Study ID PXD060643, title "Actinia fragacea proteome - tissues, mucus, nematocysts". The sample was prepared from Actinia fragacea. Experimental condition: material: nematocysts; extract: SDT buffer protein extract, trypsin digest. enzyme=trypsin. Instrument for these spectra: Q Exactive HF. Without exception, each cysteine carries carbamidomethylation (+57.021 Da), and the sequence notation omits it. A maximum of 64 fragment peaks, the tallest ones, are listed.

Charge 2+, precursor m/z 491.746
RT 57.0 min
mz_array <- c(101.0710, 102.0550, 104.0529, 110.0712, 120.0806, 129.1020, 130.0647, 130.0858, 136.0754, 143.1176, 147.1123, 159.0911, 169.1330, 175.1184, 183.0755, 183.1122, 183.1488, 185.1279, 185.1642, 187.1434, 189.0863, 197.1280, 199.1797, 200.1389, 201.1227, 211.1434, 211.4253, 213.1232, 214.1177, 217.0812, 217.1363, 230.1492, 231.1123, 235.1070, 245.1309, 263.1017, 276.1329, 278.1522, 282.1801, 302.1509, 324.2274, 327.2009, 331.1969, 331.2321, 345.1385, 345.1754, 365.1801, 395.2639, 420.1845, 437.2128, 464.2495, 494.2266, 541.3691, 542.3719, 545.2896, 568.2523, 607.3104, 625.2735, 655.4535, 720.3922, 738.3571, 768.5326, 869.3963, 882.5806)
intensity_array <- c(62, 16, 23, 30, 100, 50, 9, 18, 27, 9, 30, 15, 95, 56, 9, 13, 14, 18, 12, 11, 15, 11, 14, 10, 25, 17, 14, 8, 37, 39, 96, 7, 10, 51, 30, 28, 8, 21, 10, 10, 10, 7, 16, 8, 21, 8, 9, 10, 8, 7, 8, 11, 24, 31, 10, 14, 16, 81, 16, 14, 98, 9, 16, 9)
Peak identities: 175.1184 = y1 +R | 437.2128 = y3 +FD | 568.2523 = y4 +M | 625.2735 = y5 +G | 738.3571 = y6 +I | 869.3963 = y7 +M | 245.1309 = b2 +LM | 420.1845 = y3-NH3 | 217.1363 = a2 | 302.1509 = int MIG | 104.0529 = Imm-M | 120.0806 = Imm-F
Candidate peptides:
- LMIGMFDR (near certain, 99%)
PTMs: none | Molecular formula: C43H71N11O11S2 | Share of listed intensity explained: 35% | Neutral mass: 981.477 Da | Residues the ladder does not order: F6-D7